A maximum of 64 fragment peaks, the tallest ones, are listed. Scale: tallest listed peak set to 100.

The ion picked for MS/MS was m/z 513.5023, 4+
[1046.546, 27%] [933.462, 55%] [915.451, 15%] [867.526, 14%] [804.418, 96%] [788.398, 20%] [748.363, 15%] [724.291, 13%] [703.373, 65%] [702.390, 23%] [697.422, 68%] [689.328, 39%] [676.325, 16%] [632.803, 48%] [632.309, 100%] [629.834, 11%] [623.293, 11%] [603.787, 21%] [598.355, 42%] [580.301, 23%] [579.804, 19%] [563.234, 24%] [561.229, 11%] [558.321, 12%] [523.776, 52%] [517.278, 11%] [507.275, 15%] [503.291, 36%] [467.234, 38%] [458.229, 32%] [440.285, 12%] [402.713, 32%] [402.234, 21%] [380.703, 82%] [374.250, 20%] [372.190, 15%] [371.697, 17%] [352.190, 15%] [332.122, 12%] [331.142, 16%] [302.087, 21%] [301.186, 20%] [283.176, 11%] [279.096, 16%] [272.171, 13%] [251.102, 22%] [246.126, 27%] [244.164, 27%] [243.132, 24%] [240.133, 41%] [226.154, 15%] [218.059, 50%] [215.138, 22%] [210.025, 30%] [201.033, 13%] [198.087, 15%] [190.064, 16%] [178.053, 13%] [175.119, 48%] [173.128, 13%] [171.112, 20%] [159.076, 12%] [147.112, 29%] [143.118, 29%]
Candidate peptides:
#1 KKMEDGVGC[Carbamidomethyl]LETAEEAKR - 99%
Mods: carbamidomethylation on C9
Bonds covered: 12 of 17
Source protein: Myosin-9 (Myh9, Q8VDD5)
Protein positions: 1371-1388
Organism: Mus musculus
Neutral mass: 2049.980 Da
Residues the ladder does not order: K1-E4, A13-E14, A16-K17
Peak assignments: 632.309 (b5+), 804.418 (y7+), 703.373 (y6+), 933.462 (y8+), 523.776 (y9++), 218.059 (int. GC[Carbamidomethyl]), 175.119 (y1+), 689.328 (b6+), 467.234 (y8++), 503.291 (y4+), 402.713 (y7++), 458.229 (y8-H2O++), 1046.546 (y9+), 243.132 (int. LE), 215.138 (int. LE-CO), 603.787 (y10++), 374.250 (y3+), 788.398 (b7+), 331.142 (int. GC[Carbamidomethyl]L), 190.064 (int. GC[Carbamidomethyl]-CO), 352.190 (y6++), 915.451 (y8-H2O+), 517.278 (b4+), 623.293 (y11-H2O++)

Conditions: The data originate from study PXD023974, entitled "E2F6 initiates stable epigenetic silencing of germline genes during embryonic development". This sample is of Mus musculus origin. Conditions of this sample: strain: E14TG2a embryonic stem cells; material: nuclear extract; genotype: control (no tagged E2F6); treatment: anti-HA immunoprecipitation. What were the spectra measured on? Q Exactive Plus.